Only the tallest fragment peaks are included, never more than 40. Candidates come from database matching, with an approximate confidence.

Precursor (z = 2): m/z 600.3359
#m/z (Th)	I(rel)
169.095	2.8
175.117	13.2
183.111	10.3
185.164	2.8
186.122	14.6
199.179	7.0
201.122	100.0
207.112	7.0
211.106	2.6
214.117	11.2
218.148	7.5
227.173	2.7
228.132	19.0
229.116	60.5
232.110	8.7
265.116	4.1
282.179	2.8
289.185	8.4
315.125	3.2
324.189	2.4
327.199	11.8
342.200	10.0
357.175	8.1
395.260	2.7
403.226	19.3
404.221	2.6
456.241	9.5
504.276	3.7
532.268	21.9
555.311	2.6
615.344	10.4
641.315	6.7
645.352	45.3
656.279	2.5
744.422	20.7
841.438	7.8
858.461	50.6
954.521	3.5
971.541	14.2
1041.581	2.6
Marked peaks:
y(2) +AK: 218.148
y(3) +A: 289.185
y(4) +N: 403.226
y(5) +E: 532.268
y(6) +I: 645.352
y(7) +V: 744.422
y(8) +N: 858.461
y(9) +I: 971.541
b(2) +DL: 229.116
b(3) +I: 342.200
b(4) +N: 456.241
b(5) +V: 555.311
y(8)-NH3: 841.438
y(9)-NH3: 954.521
b(2)-H2O: 211.106
b(3)-H2O: 324.189
a(2): 201.122
NV-CO internal: 186.122
LI-CO internal: 199.179
NV internal: 214.117
LI internal: 227.173
IN internal: 228.132
ENA internal: 315.125
INV internal: 327.199
IEN internal: 357.175
Candidate: DLINVIENAAK
P(correct): 99%
Modified residues: none
Elemental formula: C52H90N14O18
Monoisotopic mass: 1198.6558 Da
Error: +1.2 ppm
Backbone bonds with an ion: 8 of 10
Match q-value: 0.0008
Order taken from the database: D1-L2, A10-K11

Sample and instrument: The enzyme used for digestion was trypsin. Data acquired on Q Exactive.